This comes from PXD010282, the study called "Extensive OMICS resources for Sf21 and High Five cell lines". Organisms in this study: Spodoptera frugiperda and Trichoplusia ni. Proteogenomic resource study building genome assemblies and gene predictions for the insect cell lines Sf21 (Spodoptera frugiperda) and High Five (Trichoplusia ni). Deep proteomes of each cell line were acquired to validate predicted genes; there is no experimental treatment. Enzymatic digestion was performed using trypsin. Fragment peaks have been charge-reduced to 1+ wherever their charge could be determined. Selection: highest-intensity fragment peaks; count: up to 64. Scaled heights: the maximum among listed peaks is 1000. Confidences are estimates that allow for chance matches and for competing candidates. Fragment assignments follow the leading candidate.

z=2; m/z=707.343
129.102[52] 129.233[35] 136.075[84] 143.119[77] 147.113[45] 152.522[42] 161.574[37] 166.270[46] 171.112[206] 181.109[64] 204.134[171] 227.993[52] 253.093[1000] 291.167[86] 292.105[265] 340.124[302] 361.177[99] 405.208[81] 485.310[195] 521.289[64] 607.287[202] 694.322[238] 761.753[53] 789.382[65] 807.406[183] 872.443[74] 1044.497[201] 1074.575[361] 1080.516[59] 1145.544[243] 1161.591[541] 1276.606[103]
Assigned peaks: 147.113 -> y1 +K, 204.134 -> y2 +G, 291.167 -> y3 +S, 405.208 -> y4 +N, 694.322 -> y7 +SMA, 1074.575 -> y11, 1161.591 -> y12 +S, 1276.606 -> y13 +D, 253.093 -> b2 +HD, 340.124 -> b3 +S, 607.287 -> b6 +PGL, 807.406 -> b8 +LS, 129.102 -> y1-H2O, 789.382 -> b8-H2O, 143.119 -> internal GL-CO, 171.112 -> internal GL
First choice: HDSPGLLSMANSGK
Chance of being right: 0.99
Alternatives: none close
PTMs: none; Matched intensity: 70%; Bonds covered: 10 of 13; Order taken from the database: P4-L6, M9-A10